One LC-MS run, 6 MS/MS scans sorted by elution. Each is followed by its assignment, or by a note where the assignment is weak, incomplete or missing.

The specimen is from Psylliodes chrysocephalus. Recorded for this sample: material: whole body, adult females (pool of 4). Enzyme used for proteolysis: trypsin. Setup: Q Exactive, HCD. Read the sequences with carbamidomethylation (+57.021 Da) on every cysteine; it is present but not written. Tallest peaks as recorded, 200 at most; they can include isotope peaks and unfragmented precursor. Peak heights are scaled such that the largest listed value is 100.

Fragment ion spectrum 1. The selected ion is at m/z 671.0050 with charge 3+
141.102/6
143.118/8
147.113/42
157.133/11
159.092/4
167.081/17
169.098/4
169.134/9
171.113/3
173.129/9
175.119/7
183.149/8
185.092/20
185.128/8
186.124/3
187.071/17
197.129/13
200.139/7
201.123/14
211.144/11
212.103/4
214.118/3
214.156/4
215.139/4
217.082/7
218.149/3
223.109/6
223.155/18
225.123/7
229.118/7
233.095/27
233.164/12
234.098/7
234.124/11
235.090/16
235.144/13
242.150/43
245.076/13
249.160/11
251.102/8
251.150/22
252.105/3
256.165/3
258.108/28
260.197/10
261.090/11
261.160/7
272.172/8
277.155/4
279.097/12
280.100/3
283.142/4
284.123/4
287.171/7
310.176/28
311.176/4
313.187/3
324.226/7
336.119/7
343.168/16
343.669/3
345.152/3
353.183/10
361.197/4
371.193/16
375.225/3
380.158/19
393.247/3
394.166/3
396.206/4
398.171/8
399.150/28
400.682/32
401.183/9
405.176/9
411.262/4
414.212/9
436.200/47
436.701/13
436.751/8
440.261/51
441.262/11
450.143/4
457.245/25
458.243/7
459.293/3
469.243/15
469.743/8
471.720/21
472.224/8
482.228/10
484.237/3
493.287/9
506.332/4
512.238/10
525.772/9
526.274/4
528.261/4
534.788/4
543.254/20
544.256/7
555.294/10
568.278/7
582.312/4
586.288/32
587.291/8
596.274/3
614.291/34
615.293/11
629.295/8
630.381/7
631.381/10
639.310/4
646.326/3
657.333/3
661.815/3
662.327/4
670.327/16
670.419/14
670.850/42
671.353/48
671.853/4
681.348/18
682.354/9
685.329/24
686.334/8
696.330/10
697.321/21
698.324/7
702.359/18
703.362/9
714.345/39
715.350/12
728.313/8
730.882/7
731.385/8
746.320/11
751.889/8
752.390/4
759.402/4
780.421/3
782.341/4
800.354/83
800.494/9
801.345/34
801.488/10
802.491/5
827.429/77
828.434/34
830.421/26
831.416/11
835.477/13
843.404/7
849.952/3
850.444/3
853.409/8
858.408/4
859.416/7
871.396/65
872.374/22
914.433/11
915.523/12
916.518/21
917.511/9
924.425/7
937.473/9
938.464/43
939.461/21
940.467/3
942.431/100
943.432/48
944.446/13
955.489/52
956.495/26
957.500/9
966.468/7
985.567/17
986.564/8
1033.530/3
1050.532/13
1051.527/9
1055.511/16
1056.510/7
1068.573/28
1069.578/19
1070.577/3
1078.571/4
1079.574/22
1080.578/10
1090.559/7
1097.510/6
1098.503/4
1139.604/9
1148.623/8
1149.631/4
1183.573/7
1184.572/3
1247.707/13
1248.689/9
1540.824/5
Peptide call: HIYEAADAALQLQEFYK as its M+1 isotope [99%]
Fragment assignments: 147.113 y1, 157.133 internal AL-CO, 185.128 internal AL, 187.071 internal AD, 214.156 internal LQ-CO, 223.155 a2, 242.150 internal LQ, 249.160 internal IY-CO, 251.150 b2, 256.165 internal AAL, 258.108 internal QE, 277.155 internal IY, 310.176 y2, 311.176 y2+i, 313.187 internal ALQ, 343.168 b6(2+), 343.669 b6(2+)+i, 353.183 internal LQE-H2O, 371.193 internal LQE, 396.206 b3-H2O, 400.682 b7(2+), 401.183 b7(2+)+i, 405.176 internal QEF, 414.212 b3, 436.200 b8(2+), 436.701 b8(2+)+i, 457.245 y3, 469.243 y7-H2O(2+), 469.743 y7-H2O(2+)+i, 471.720 b9(2+), 472.224 b9(2+)+i, 528.261 b10(2+), 534.788 y8(2+), 543.254 b4, 544.256 b4+i, 568.278 y4-H2O, 586.288 y4, 587.291 y15(3+), 614.291 b5, 615.293 b5+i, 657.333 a6, 685.329 b6, 686.334 b6+i, 696.330 y5-H2O, 697.321 y5-NH3, 698.324 y5-NH3+i, 714.345 y5, 715.350 y5+i, 782.341 b7-H2O, 800.354 b7, 827.429 y6, 828.434 y6+i, 843.404 a8, 871.396 b8, 914.433 a9, 924.425 b9-H2O, 937.473 y7-H2O, 938.464 y7-NH3, 939.461 y7-NH3+i, 940.467 y7-NH3+2i, 942.431 b9, 943.432 b9+i, 955.489 y7, 956.495 y7+i, 957.500 y7+2i, 1055.511 b10, 1056.510 b10+i, 1068.573 y8, 1069.578 y8+i, 1070.577 y8+2i, 1139.604 y9, 1183.573 b11, 1184.572 b11+i

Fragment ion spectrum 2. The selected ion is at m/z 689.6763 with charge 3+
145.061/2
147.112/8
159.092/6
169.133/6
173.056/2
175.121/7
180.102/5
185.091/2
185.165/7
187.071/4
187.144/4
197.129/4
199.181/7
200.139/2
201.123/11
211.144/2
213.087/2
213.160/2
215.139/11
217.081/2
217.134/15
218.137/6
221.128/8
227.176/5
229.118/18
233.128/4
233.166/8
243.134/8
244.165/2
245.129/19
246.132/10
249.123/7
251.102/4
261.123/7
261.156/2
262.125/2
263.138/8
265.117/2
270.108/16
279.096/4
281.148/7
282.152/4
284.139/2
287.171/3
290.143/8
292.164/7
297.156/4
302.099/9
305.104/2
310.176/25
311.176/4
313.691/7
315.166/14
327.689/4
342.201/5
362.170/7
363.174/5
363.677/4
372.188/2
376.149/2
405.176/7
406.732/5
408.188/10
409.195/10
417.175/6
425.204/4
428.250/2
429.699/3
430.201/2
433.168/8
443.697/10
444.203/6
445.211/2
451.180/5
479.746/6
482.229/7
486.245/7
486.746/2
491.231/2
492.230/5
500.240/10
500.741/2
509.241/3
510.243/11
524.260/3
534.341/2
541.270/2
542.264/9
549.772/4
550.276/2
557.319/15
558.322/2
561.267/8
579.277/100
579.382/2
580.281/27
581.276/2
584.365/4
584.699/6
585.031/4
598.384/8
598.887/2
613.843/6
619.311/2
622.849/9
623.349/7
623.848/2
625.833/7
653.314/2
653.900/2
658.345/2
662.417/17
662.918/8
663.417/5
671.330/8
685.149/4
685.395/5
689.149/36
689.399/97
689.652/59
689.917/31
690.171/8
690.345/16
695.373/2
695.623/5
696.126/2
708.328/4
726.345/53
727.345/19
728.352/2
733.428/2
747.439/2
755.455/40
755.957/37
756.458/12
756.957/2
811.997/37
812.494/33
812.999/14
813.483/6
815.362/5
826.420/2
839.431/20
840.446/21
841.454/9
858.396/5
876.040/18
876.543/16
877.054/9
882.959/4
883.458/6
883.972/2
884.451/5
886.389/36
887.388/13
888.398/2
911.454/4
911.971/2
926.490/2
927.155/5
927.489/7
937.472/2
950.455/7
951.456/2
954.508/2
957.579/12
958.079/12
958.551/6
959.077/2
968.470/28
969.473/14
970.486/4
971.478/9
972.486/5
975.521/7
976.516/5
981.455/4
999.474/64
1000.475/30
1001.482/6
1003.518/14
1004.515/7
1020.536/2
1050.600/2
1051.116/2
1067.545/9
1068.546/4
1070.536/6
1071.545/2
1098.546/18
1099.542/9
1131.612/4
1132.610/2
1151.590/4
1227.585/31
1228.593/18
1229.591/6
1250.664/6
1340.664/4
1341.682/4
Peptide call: DGELDREALVEIFPGDYK as its M+1 isotope [99%]
Fragment assignments: 145.061 a2, 147.112 y1, 173.056 b2, 185.165 internal LV-CO, 187.071 internal GE, 201.123 internal LD-CO, 213.160 internal LV, 215.139 internal EL-CO, 217.134 internal FP-CO, 229.118 internal LD, 243.134 internal EL, 245.129 internal FP, 251.102 internal DY-CO, 270.108 internal PGD, 279.096 internal DY, 290.143 y5(2+), 292.164 y2-H2O, 302.099 b3, 310.176 y2, 311.176 y2+i, 342.201 internal LVE, 417.175 internal FPGD, 425.204 y3, 433.168 internal PGDY, 443.697 b8(2+), 482.229 y4, 491.231 b9-H2O(2+), 500.240 b9(2+), 500.741 b9(2+)+i, 541.270 b10-NH3(2+), 549.772 b10(2+), 550.276 b10(2+)+i, 561.267 y5-H2O, 579.277 y5, 580.281 y5+i, 708.328 y6-H2O, 726.345 y6, 727.345 y6+i, 728.352 y6+2i, 815.362 b7, 826.420 y14(2+), 839.431 y7, 858.396 a8, 882.959 y15(2+), 883.458 y15(2+)+i, 886.389 b8, 887.388 b8+i, 888.398 b8+2i, 950.455 y8-H2O, 951.456 y8-H2O+i, 968.470 y8, 969.473 y8+i, 971.478 a9, 972.486 a9+i, 981.455 b9-H2O, 999.474 b9, 1000.475 b9+i, 1001.482 b9+2i, 1067.545 y9, 1068.546 y9+i, 1098.546 b10, 1099.542 b10+i, 1227.585 b11, 1228.593 b11+i, 1229.591 b11+2i, 1340.664 b12

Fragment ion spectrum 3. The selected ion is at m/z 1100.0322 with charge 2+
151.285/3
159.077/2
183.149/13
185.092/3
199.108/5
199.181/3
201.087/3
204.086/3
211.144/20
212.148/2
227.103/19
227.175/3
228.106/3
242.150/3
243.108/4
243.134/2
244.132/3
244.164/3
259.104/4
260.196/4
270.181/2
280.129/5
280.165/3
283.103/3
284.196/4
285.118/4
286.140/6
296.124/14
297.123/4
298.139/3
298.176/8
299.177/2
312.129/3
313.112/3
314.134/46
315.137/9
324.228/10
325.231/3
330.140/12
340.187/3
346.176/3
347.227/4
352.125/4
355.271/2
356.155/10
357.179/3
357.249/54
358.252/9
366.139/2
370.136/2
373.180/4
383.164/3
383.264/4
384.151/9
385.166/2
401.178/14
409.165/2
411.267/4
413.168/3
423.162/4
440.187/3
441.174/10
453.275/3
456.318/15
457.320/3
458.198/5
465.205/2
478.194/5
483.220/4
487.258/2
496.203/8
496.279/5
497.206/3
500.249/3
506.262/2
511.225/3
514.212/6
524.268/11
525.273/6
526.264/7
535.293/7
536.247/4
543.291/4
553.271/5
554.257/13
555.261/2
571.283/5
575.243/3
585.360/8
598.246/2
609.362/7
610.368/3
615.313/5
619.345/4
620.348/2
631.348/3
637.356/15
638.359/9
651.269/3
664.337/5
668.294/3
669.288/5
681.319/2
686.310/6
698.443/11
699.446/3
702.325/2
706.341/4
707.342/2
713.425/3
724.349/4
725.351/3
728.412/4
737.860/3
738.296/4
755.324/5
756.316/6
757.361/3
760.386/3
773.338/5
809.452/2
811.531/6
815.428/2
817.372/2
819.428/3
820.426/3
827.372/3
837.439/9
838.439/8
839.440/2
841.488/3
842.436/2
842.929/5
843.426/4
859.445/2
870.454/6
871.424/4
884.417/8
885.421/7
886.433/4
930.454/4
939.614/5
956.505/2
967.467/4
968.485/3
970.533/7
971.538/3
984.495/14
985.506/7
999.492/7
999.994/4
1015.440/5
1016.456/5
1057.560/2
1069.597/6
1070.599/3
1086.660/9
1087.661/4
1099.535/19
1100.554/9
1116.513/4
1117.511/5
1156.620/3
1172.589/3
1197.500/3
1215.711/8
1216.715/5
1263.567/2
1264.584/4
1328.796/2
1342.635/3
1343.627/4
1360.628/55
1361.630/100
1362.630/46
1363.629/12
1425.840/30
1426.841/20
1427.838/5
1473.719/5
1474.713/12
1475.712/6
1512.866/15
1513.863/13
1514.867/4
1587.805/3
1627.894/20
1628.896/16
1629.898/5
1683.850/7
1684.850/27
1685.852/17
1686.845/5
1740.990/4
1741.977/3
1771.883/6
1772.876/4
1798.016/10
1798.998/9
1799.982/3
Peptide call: EAPESPLLPFTMGYEGMSIK as its M+2 isotope [99%]
Fragment assignments: 201.087 b2, 260.196 y2, 280.129 b3-H2O, 298.139 b3, 347.227 y3, 409.165 b4-H2O, 496.203 b5-H2O, 497.206 b5-H2O+i, 514.212 b5, 535.293 y5, 664.337 y6, 706.341 b7-H2O, 707.342 b7-H2O+i, 724.349 b7, 725.351 b7+i, 819.428 b8-H2O, 820.426 b8-H2O+i, 837.439 b8, 838.439 b8+i, 839.440 b8+2i, 842.436 y15(2+), 884.417 y8, 885.421 y8+i, 1015.440 y9, 1116.513 y10, 1117.511 y10+i, 1263.567 y11, 1342.635 y12-H2O, 1343.627 y12-NH3, 1360.628 y12, 1361.630 y12+i, 1362.630 y12+2i, 1363.629 y12+3i, 1473.719 y13, 1474.713 y13+i, 1475.712 y13+2i, 1683.850 y15, 1684.850 y15+i, 1685.852 y15+2i, 1686.845 y15+3i

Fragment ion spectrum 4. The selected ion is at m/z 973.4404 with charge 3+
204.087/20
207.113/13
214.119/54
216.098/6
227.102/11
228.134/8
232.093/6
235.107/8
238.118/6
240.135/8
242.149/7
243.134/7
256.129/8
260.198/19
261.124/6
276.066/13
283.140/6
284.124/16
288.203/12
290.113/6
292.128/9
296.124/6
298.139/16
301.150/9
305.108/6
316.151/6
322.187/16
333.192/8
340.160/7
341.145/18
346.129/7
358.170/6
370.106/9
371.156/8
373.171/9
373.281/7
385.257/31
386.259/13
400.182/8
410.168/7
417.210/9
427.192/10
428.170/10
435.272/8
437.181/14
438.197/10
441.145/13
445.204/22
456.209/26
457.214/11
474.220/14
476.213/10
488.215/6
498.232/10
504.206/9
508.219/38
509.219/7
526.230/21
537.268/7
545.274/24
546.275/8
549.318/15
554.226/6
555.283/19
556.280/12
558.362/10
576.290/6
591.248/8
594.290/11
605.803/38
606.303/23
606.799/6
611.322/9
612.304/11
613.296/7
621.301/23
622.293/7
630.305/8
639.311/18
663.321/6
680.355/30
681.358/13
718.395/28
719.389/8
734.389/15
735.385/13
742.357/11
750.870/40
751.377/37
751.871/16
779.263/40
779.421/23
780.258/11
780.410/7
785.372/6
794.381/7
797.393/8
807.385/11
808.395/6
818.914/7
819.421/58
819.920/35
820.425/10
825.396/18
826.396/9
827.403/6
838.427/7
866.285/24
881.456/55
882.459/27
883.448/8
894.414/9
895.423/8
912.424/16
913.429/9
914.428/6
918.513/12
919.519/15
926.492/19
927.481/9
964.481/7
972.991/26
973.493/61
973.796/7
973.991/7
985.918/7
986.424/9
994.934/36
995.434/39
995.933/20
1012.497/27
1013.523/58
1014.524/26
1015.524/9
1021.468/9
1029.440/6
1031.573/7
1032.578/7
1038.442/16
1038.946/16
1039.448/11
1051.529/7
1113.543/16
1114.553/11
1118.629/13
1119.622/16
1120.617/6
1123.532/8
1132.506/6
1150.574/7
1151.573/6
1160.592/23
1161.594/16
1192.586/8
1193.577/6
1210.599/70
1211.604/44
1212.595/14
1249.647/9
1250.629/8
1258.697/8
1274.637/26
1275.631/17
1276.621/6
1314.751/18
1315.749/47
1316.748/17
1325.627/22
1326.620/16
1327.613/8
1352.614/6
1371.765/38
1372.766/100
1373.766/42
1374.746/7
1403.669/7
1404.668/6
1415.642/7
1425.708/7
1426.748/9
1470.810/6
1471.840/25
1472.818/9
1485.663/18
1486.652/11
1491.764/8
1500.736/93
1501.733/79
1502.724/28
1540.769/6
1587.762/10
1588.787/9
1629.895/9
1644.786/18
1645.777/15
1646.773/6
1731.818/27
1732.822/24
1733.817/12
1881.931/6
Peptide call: SFYGALWSP[Oxidation]ADGYCDPTMYCNALIK as its M+2 isotope [90%]
Fragment assignments: 207.113 a2, 235.107 b2, 242.149 internal GAL, 260.198 y2, 292.128 internal YGA, 373.281 y3, 437.181 b4-H2O, 498.232 a5, 508.219 b5-H2O, 509.219 b5-H2O+i, 526.230 b5, 558.362 y5, 605.803 y10(2+), 606.303 y10(2+)+i, 606.799 y10(2+)+2i, 611.322 a6, 621.301 b6-H2O, 639.311 b6, 663.321 y11(2+), 718.395 y6, 807.385 b7-H2O, 808.395 b7-H2O+i, 825.396 b7, 826.396 b7+i, 827.403 b7+2i, 881.456 y7, 882.459 y7+i, 894.414 b8-H2O, 895.423 b8-H2O+i, 912.424 b8, 913.429 b8+i, 914.428 b8+2i, 1012.497 y8, 1113.543 y9, 1114.553 y9+i, 1192.586 y10-H2O, 1210.599 y10, 1211.604 y10+i, 1325.627 y11, 1326.620 y11+i, 1327.613 y11+2i, 1485.663 y12

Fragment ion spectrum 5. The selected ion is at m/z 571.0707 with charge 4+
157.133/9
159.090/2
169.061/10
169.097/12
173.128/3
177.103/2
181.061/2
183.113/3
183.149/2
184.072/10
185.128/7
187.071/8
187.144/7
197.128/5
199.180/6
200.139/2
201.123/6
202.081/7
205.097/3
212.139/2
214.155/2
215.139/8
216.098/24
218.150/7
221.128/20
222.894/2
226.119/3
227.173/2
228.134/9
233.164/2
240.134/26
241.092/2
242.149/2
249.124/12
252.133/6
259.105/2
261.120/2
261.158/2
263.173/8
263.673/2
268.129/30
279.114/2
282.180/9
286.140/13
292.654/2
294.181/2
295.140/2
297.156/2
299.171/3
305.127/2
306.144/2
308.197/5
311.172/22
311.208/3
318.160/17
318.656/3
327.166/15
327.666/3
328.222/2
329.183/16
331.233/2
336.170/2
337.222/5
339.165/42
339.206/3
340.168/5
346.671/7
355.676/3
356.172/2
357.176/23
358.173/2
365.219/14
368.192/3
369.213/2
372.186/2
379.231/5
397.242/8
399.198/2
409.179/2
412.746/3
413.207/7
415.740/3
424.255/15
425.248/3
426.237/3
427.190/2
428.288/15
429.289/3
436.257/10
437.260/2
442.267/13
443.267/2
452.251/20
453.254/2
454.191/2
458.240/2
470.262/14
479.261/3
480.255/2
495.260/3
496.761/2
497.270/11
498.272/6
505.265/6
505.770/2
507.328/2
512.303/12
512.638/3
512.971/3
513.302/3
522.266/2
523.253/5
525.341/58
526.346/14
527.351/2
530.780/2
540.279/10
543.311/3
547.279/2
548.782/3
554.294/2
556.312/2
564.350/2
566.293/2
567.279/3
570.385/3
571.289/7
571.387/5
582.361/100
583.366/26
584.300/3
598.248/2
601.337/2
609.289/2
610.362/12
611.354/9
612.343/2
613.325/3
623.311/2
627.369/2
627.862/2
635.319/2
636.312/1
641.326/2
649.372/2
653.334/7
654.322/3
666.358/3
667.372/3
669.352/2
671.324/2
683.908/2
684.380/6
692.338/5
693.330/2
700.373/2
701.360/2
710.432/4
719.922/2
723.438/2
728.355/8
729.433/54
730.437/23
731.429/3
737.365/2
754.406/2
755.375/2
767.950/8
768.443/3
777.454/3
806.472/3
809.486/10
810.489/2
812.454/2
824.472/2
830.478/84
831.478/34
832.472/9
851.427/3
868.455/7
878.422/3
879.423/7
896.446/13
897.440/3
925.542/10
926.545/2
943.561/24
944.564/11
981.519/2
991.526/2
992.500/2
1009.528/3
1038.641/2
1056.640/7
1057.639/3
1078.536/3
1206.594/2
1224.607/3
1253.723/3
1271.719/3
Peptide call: no reliable match

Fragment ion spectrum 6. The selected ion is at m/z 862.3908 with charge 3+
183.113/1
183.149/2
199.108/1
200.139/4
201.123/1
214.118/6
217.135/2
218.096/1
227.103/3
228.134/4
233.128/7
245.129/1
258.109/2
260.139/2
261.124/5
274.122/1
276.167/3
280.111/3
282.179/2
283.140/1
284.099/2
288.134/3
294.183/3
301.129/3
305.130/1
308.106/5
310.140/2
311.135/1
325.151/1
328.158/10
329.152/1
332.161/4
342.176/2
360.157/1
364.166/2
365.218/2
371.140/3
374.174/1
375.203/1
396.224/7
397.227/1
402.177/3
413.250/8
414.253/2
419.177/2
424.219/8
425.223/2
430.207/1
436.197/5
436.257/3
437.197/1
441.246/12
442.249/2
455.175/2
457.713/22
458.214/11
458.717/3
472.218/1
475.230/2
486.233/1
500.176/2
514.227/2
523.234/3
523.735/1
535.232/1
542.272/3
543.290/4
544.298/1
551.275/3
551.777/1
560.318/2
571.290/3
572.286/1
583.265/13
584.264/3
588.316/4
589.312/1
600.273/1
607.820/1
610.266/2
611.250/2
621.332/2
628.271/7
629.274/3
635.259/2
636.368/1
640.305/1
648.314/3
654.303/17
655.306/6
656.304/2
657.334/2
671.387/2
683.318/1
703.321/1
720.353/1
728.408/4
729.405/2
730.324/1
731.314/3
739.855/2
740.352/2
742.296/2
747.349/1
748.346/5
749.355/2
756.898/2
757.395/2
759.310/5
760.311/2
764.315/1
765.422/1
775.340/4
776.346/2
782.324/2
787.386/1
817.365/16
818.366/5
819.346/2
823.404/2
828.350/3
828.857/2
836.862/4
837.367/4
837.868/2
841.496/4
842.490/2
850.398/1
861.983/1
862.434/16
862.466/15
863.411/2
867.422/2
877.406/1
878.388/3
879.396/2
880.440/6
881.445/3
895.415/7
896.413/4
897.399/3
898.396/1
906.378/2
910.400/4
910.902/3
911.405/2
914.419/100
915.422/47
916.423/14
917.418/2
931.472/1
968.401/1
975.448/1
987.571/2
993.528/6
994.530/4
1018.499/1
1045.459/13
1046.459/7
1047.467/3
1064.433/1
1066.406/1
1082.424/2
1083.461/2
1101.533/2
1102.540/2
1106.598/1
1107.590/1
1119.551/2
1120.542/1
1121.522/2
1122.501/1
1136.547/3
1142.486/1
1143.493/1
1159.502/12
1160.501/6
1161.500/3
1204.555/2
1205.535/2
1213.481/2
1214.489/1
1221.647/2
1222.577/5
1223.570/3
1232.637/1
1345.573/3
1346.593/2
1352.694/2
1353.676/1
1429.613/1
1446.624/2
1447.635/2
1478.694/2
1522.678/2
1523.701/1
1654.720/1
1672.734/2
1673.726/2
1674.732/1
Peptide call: GGVNIFCFP[Oxidation]ETWNMPYAFCTR as its M+2 isotope [70%]; alternatively GGVNIFCFPETW[Oxidation]NMPYAFCTR as its M+2 isotope [20%]
These differ only in where the modification sits.
Fragment assignments for the leading candidate: 200.139 internal NI-CO, 214.118 b3, 228.134 internal NI, 233.128 internal FP[Oxidation]-CO, 260.139 internal TW-CO, 261.124 internal FP[Oxidation], 276.167 y2, 280.111 internal FC-CO, 288.134 internal TW, 301.129 internal WN, 308.106 internal FC, 311.135 b4-NH3, 328.158 b4, 332.161 internal PYA, 375.203 internal NIF, 402.177 internal TWN, 413.250 a5, 414.253 a5+i, 424.219 b5-NH3, 425.223 b5-NH3+i, 436.197 y3, 437.197 y3+i, 441.246 b5, 442.249 b5+i, 455.175 internal FCF, 457.713 y7(2+), 458.214 y7(2+)+i, 458.717 y7(2+)+2i, 514.227 y8-H2O(2+), 523.234 y8(2+), 523.735 y8(2+)+i, 535.232 internal NIFC, 560.318 a6, 571.290 b6-NH3, 583.265 y4, 584.264 y4+i, 588.316 b6, 654.303 y5, 655.306 y5+i, 656.304 y5+2i, 720.353 a7, 731.314 b7-NH3, 748.346 b7, 749.355 b7+i, 817.365 y6, 818.366 y6+i, 867.422 a8, 877.406 b8-H2O, 878.388 b8-NH3, 879.396 b8-NH3+i, 895.415 b8, 896.413 b8+i, 897.399 y7-NH3, 898.396 y7-NH3+i, 914.419 y7, 915.422 y7+i, 916.423 y7+2i, 917.418 y7+3i, 1045.459 y8, 1046.459 y8+i, 1047.467 y8+2i, 1159.502 y9, 1160.501 y9+i, 1161.500 y9+2i, 1345.573 y10, 1429.613 y11-NH3, 1446.624 y11, 1447.635 y11+i